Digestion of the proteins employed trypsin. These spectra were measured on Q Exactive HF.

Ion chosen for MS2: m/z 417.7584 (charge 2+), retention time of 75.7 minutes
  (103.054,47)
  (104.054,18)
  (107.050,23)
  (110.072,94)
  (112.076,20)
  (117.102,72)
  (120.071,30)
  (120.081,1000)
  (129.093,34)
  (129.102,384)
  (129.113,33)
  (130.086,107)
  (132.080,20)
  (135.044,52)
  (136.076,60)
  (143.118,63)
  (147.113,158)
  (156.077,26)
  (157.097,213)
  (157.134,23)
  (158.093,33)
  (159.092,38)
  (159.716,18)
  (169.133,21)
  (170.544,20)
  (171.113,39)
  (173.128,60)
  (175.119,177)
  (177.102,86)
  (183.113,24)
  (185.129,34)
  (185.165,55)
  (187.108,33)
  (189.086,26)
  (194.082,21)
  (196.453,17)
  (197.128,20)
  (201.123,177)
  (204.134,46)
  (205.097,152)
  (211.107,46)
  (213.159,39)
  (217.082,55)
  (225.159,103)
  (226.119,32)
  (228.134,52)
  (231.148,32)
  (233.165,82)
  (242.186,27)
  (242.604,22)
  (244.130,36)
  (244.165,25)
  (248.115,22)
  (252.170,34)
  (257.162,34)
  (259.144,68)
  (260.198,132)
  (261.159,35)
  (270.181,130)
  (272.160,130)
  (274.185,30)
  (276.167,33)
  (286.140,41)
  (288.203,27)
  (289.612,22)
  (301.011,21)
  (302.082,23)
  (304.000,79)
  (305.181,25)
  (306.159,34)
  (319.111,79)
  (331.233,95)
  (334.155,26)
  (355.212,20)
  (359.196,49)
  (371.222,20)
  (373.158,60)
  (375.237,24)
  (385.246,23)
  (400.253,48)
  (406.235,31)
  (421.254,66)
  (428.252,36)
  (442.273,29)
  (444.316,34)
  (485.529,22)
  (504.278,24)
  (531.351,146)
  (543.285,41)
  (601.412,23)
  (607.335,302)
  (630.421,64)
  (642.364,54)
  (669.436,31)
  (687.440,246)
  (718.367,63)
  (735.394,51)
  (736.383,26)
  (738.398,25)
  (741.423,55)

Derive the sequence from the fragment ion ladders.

Precursor at m/z 417.7584 and 2+, hence neutral mass 833.502 Da.

y ions: C-terminus first, starting mass water plus a proton (19.018):
y1 147.113: +128.095 = K
y2 260.198: +113.085 = L/I
y3 331.233: +71.035 = A
y4 444.316: +113.083 = L/I
y5 531.351: +87.035 = S
y6 630.421: +99.070 = V
y7 687.440: +57.019 = G
Taking the last y ion from MH+ leaves 147.07 = F

b series read N-terminus first; origin at a proton (1.007):
b2 205.097: +204.090 = possibly F + G
b 504.278: +299.181 = possibly L/I + W
Beyond the last b ion, up to the whole peptide (MH+, less water): 312.22 = maybe R + R

Match = FGVSLALK, mass (calc.) = 833.501 Da. Telling L from I takes more than these masses.

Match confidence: 99%
Peak annotations:
Imm-F 120.081
y1-H2O+ 129.102
y7+ 687.440
y1+ 147.113
b2+ 205.097
y5+ 531.351
y2+ 260.198
internal-SLA 272.160
y1-NH3+ 130.086
y3+ 331.233
a2+ 177.102
y6+ 630.421
internal-GVS 244.130
y4+ 444.316
a3+ 276.167
internal-GVS-H2O 226.119
y7-H2O+ 669.436
y2-H2O+ 242.186
b5+ 504.278
internal-SLAL 385.246